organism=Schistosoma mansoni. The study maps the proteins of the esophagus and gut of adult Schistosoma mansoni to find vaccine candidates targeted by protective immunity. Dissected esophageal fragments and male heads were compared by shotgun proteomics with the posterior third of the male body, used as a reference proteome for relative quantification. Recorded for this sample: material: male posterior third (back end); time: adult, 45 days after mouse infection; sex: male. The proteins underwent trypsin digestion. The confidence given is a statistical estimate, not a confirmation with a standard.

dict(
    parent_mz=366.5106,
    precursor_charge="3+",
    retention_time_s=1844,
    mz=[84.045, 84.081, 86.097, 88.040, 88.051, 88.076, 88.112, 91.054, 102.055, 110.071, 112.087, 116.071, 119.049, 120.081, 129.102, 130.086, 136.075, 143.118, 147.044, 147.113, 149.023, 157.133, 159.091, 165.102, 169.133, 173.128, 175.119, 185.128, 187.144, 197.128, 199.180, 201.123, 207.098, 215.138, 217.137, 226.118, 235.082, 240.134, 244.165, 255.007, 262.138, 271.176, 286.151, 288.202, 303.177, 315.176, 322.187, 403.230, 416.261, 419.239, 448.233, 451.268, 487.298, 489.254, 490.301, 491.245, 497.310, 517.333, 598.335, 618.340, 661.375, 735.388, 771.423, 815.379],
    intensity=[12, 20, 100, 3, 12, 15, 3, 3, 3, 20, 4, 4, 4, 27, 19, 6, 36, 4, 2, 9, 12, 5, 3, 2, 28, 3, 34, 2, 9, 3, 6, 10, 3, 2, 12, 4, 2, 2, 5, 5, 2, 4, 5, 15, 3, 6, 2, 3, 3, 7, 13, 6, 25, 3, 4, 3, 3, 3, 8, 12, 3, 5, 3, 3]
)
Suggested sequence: TM(ox)NHFYLR
Match confidence: 99%
Modifications: oxidation on M2
Chemical formula: C49H72N14O13S
Calculated monoisotopic mass: 1096.5124 Da
Share of listed intensity explained: 43%
Order taken from the database: T1-N3
Peak annotations: imm L/I at 86.10 | imm Y at 136.08 | y1 at 175.12 | imm F at 120.08 | imm H at 110.07 | y2 at 288.20 | y4 at 598.34 | y3 at 451.27 | y5 at 735.39 | imm R-17 at 112.09 | y2-17 at 271.18